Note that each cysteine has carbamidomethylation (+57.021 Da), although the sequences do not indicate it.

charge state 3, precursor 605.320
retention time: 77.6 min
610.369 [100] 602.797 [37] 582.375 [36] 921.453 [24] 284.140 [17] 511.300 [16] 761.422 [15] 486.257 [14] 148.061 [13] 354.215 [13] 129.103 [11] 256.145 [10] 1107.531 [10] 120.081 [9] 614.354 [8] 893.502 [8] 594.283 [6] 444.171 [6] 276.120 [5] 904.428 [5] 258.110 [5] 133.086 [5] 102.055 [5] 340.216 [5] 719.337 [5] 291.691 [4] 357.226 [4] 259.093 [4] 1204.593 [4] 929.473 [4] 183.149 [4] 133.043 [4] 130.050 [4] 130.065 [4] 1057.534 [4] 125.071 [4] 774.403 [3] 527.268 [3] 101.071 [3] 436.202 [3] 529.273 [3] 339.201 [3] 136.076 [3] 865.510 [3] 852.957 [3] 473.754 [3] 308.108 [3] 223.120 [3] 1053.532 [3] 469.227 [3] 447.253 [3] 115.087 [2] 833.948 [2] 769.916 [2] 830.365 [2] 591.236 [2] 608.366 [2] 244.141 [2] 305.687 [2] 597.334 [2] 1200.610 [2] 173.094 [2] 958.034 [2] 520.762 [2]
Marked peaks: imm Q (101.071) | imm E (102.055) | imm F (120.081) | y1-18 (130.050) | imm C(cam) (133.043) | y1 (148.061) | b2 (244.141) | internal PW-28 (256.145) | y2-18 (258.110) | y2-17 (259.093) | y2 (276.120) | internal PW (284.140) | b6^2 (305.687) | internal CF (308.108) | b7^2 (354.215) | b3 (357.226) | internal CFK (436.202) | internal PWC (444.171) | b8^2 (447.253) | y4-17 (469.227) | y4 (486.257) | b5 (511.300) | b9^2 (527.268) | a6 (582.375) | y9-17^2 (594.283) | y9^2 (602.797) | b6 (610.369) | y5 (614.354) | internal PWCFK (719.337) | y6 (761.422) | b13^2 (769.916) | b14^2 (833.948) | a8 (865.510) | b8 (893.502) | y7-17 (904.428) | y7 (921.453) | b9 (1053.532) | y8 (1107.531) | b10 (1200.610) | y9 (1204.593)
Candidate sequences:
* SRIPGVPWCFKPLQE 0.99
Calculated monoisotopic mass: 1812.9345 Da
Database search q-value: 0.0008
Protein: Trefoil factor 3 (TFF3, Q07654)
Residues: 61-75
Species: Homo sapiens
Order not fixed by the main ion series: S1-R2, P4-G5, P12-L13

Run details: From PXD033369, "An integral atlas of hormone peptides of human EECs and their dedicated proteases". organism=Homo sapiens. The sample: genotype: wild type. The peptides under study were measured in the absence of a protease digestion step. Tandem mass spectra were obtained on Orbitrap Exploris 480.